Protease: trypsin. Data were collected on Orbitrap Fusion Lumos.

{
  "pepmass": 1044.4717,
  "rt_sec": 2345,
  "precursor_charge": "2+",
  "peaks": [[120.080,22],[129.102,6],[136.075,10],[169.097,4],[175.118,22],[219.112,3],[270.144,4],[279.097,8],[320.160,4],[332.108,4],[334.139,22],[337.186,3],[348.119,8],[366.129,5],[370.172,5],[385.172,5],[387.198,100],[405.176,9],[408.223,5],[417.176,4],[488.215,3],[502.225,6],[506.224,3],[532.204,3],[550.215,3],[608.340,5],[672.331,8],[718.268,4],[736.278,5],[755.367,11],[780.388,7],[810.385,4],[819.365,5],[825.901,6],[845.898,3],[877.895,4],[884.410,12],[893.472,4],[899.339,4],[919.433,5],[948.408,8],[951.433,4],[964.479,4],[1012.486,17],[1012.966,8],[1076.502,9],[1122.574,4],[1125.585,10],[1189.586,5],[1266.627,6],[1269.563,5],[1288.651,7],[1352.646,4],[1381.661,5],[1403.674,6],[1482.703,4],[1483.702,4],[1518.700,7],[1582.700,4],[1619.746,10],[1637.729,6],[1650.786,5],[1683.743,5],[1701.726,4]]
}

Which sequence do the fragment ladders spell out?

Taking the precursor at m/z 1044.4717 with its charge of 2+, we get a neutral mass of 2086.929 Da.

Reading from the C-terminal end, the y series starts at water plus a proton (19.018):
y1 175.118: +156.100 = R
y3 387.198: +212.080 = a gap that fits D + P (order open)
y4 502.225: +115.027 = D
y6 672.331: +170.106 = a gap that fits A + V, or G + L/I (order open)
y7 819.365: +147.034 = M(+15.99)
y8 948.408: +129.043 = E
y9 1076.502: +128.094 = K
y10 1189.586: +113.084 = L/I
y11 1352.646: +163.060 = Y
y13 1582.700: +230.054 = perhaps D + D
y14 1683.743: +101.043 = T
From the last y ion to the whole peptide (MH+): 404.19 = an unassigned stretch

Take a proton (1.007) as the start and read the b series from the N-terminus:
b ion 334.139: +333.132 = a gap that fits F + W, or M(+15.99) + W (order open)
b ion 405.176: +71.037 = A
b ion 506.224: +101.048 = T
b ion 736.278: +230.054 = perhaps D + D
b ion 899.339: +163.061 = Y
b ion 1269.563: +370.224 = an unassigned stretch
b ion 1701.726: +432.163 = an unassigned stretch
Last b ion to MH+ minus water: 368.20 = an unassigned stretch

From these steps alone: <333.132>AT<230.054>YLKEM(+15.99)<170.106>D<212.080>R. L is written for L/I.

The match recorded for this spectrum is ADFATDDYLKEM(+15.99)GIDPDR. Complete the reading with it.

333.132: ADF, 333.132 by calculation
230.054: DD, 230.054 by calculation
170.106: GI, 170.106 by calculation
212.080: PD, 212.080 by calculation
Total: 2086.915 Da calculated, 2086.929 Da from the precursor.

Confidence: highly likely
What each peak is: 120.080: immonium F, 136.075: immonium Y, 175.118: y1, 219.112: internal FA, 279.097: internal DY, 320.160: internal FAT, 332.108: internal TDD, 334.139: b3, 370.172: y3-NH3, 387.198: y3, 405.176: b4, 488.215: b5-H2O, 502.225: y4, 506.224: b5, 672.331: y6, 718.268: b7-H2O, 736.278: b7, 755.367: y7-CH4SO, 819.365: y7, 845.898: y15-CH4SO++, 877.895: y15++, 884.410: y8-CH4SO, 899.339: b8, 919.433: y16-CH4SO++, 948.408: y8, 951.433: y16++, 1076.502: y9, 1125.585: y10-CH4SO, 1189.586: y10, 1269.563: b11, 1288.651: y11-CH4SO, 1352.646: y11, 1403.674: y12-CH4SO, 1518.700: y13-CH4SO, 1582.700: y13, 1619.746: y14-CH4SO, 1637.729: b15-CH4SO, 1683.743: y14, 1701.726: b15